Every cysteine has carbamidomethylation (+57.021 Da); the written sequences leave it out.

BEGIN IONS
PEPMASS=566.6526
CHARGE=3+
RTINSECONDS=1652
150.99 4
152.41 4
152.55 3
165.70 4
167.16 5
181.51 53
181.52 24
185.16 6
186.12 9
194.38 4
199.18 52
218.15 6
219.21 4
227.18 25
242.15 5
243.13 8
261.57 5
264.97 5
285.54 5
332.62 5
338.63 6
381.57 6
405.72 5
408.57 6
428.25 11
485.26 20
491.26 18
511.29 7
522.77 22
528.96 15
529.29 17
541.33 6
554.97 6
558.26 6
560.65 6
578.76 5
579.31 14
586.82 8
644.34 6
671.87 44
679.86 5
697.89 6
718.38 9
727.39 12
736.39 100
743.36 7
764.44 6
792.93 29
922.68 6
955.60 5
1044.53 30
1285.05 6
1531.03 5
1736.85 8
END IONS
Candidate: LLEGKIPDREELSAK - 90%
Modified residues: none; Elemental formula: C74H128N20O25; Monoisotopic mass: 1696.9359 Da; Precursor error: +0.0 ppm; Explained intensity: 60%; Cleavages seen: 6 of 14; Neutral mass: 1696.936 Da; Order taken from the database: G4-K5, P7-S13, A14-K15
Identified fragments:
218.15 → y2
1044.53 → y9
522.77 → y9(2+)
579.31 → y10(2+)
671.87 → y12(2+)
736.39 → y13(2+)
491.26 → y13(3+)
792.93 → y14(2+)
528.96 → y14(3+)
227.18 → b2
541.33 → b5
529.29 → y5-18
727.39 → y13-18(2+)
199.18 → a2
560.65 → parent-18(3+)
186.12 → GK internal
243.13 → LE internal
428.25 → LEGK internal

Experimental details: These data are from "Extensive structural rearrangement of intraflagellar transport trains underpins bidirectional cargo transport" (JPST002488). The biological source of the sample is Chlamydomonas reinhardtii. Sample conditions: strain: CC-4422 (dhc1b-3, mt+); genotype: dhc1b-3 temperature-sensitive dynein-2 heavy chain mutant; material: cilia; treatment: 34 °C for 10 hours, in situ DSSO cross-linking; medium: Tris-acetate-phosphate (TAP); extract: DSSO cross-linked peptides, size exclusion chromatography fraction; fraction: SEC C4. The protein sample was treated with trypsin for digestion. Recorded on Orbitrap Eclipse.